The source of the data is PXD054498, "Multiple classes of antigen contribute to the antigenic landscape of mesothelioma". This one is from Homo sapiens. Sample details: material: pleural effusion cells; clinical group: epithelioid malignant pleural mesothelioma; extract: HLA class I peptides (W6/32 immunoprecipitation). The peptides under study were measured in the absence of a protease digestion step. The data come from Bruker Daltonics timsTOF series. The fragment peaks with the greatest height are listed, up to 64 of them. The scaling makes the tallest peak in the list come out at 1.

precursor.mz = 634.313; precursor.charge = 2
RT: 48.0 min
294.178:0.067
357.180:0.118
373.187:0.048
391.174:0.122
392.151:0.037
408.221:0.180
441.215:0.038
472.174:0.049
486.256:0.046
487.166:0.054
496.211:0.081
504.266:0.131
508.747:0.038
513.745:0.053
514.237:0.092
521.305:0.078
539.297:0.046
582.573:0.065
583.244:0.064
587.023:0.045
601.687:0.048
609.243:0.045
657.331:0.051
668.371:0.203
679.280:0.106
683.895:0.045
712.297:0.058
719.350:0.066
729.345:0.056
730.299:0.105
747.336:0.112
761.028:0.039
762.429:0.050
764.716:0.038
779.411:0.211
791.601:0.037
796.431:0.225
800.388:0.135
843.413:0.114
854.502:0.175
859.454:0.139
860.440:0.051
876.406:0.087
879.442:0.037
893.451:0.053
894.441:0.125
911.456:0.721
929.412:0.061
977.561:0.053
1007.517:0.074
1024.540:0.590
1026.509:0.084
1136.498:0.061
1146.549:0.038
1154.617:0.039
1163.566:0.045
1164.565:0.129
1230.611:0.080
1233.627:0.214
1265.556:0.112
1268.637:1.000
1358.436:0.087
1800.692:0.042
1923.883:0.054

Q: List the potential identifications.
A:
1) NELDQFINKF 0.99

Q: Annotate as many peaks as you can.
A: 911.456 (y7) | 1024.540 (y8) | 796.431 (y6) | 779.411 (y6-NH3) | 668.371 (y5) | 408.221 (y3) | 894.441 (y7-NH3) | 357.180 (b3) | 747.336 (b6) | 730.299 (b6-NH3) | 521.305 (y4) | 1007.517 (y8-NH3) | 294.178 (y2) | 893.451 (y7-H2O)

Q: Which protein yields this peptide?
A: Cell cycle progression protein 1 (CCPG1, Q9ULG6), residues 675 to 684.